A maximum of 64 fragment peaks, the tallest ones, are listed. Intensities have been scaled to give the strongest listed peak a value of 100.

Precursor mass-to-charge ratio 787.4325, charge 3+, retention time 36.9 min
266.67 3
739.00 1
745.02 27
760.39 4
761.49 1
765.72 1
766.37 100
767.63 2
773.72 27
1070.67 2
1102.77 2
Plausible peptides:
  [TMT6plex]-STIGGQIM[Oxidation]YLTGM[Oxidation]VDK[TMT6plex]R: low, 60%
  something else: low, 40%
Peak labels: y2²⁺ (266.67); b6 (773.72)

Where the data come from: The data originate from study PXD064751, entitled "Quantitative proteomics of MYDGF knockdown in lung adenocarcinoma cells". The sample derives from Homo sapiens. Enzymatic digestion was performed using trypsin. Spectra were recorded on Orbitrap Fusion Lumos using CID fragmentation. MS2 resolution: low (0.5 m/z tolerance).